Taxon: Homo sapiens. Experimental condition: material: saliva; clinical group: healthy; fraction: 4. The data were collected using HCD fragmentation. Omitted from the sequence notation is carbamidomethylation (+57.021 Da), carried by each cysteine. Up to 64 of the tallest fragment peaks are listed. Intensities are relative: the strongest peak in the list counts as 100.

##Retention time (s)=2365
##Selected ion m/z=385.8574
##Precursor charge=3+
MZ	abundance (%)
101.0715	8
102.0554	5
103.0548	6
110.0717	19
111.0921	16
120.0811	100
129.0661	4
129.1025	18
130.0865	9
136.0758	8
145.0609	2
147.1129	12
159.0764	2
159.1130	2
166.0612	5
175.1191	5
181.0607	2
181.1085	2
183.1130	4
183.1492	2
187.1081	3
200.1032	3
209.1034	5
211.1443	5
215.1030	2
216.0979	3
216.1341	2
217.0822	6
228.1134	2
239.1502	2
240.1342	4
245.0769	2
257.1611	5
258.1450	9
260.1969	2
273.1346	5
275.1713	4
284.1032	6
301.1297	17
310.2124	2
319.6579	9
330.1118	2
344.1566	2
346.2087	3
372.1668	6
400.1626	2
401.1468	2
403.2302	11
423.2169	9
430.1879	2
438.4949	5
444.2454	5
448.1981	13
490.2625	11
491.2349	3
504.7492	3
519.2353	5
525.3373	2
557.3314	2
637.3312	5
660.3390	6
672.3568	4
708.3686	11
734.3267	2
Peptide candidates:
  FYHAFSGAQK: secure
PTMs: none; Molecular formula: C55H74N14O14; Precursor mass error: -0.5 ppm; Matched intensity: 71%; Cleavages seen: 9 of 9; Stretches of unproven order: none
Labelled peaks: 147.1129: y1 | 275.1713: y2 | 346.2087: y3 | 403.2302: y4 | 490.2625: y5 | 637.3312: y6 | 708.3686: y7 | 423.2169: y8++ | 504.7492: y9++ | 448.1981: b3 | 519.2353: b4 | 129.1025: y1-H2O | 130.0865: y1-NH3 | 257.1611: y2-H2O | 258.1450: y2-NH3 | 430.1879: b3-H2O | 129.0661: int GA | 145.0609: int SG | 181.1085: int HA-CO | 200.1032: int AQ | 209.1034: int HA | 216.0979: int SGA | 273.1346: int YH-CO | 301.1297: int YH | 344.1566: int SGAQ | 372.1668: int YHA | 101.0715: imm(Q) | 110.0717: imm(H) | 120.0811: imm(F) | 136.0758: imm(Y)